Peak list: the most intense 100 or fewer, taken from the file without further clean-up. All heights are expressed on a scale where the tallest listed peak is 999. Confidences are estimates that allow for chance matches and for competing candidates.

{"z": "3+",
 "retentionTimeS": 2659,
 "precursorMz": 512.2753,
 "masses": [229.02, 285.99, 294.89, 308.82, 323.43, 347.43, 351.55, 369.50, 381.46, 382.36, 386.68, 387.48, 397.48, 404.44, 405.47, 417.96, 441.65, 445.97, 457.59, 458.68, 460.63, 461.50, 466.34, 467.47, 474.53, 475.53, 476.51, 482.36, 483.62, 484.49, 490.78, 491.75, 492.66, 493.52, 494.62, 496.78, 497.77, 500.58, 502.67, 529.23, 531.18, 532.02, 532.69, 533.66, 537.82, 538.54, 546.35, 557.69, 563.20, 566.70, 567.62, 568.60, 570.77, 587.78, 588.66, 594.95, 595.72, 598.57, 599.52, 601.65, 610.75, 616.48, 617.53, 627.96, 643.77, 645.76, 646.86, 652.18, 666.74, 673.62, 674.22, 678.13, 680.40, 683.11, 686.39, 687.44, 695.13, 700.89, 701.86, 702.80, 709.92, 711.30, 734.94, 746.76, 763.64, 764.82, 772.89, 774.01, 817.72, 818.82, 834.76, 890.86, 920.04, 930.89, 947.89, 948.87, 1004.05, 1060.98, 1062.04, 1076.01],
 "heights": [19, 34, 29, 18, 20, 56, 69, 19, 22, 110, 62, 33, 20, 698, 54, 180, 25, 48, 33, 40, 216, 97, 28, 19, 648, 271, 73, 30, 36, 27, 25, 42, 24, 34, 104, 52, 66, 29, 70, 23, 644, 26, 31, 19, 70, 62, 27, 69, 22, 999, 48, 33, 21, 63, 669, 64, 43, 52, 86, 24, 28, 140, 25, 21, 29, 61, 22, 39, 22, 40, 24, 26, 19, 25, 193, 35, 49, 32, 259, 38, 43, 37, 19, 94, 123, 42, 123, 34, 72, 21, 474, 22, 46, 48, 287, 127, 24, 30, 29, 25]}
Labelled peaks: 347.43 [y3], 404.44 [y4], 588.66 [y6], 701.86 [y7], 772.89 [y8], 460.63 [y9^2], 616.48 [b6], 763.64 [b7], 382.36 [b7^2], 834.76 [b8], 417.96 [b8^2], 947.89 [b9], 474.53 [b9^2], 531.18 [b10^2], 566.70 [b11^2], 405.47 [y4 isotope], 617.53 [b6 isotope], 702.80 [y7 isotope], 764.82 [b7 isotope], 774.01 [y8 isotope], 948.87 [b9 isotope]
Putative peptide: (+57.02)-GGDDTLFALIAGTVK
Certainty: outside chance
Next best: GGD(+57.02)DTLFALIAGTVK - outside chance; GGDD(+57.02)TLFALIAGTVK - outside chance
The peaks do not settle the modification site.
Measured neutral mass: 1533.804 Da

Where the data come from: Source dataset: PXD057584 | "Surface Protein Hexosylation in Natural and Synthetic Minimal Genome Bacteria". Species listed for the study: Mycoplasmoides genitalium G37 and Mycoplasma mycoides subsp. capri str. GM12. Sample details: strain: JCVI-Syn3A; material: membrane-enriched cell fraction; genotype: synthetic minimal genome; medium: SP4 medium with 3 mg/mL maltose; time: stationary phase; extract: trypsin/Lys-C digest, C18 cleanup. Protease used: trypsin. Acquired on LTQ Orbitrap Velos Pro. The fragment scans are low resolution (about ±0.5 m/z).